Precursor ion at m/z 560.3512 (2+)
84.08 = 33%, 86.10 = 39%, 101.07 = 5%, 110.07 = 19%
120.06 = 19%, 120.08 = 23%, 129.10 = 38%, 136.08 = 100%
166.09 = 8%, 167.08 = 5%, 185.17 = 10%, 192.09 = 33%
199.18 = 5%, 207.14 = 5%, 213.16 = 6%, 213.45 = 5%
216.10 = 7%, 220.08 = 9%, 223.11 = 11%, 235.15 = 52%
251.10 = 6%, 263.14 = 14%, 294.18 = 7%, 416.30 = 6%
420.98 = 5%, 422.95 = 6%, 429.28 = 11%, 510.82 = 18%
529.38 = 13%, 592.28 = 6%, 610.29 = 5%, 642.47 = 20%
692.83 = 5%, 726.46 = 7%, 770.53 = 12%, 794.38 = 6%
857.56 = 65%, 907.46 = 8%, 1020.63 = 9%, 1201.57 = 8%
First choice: VYSQILRKL 99%
Formula: C52H90N14O13; Theoretical neutral mass: 1118.6812 Da; Mass error: +5.9 ppm; Explained intensity: 63%; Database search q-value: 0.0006; Measured neutral mass: 1118.688 Da; Residues the ladder does not order: R7-L9
Annotation:
136.08	Y immonium
857.56	y(7)
235.15	a(2)
86.10	L/I immonium
84.08	K-NH3 immonium
642.47	y(5)
510.82	y(8)^2
263.14	b(2)
529.38	y(4)
770.53	y(6)
429.28	y(7)^2
223.11	internal YS-CO
1020.63	y(8)
216.10	internal SQ
416.30	y(3)
251.10	internal YS
101.07	Q immonium

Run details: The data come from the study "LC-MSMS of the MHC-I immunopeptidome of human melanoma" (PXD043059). The sample was sourced from Homo sapiens. The sample: extract: MHC class I immunoprecipitated peptides. These are peptides measured without any protease digest. Recorded on orbitrap.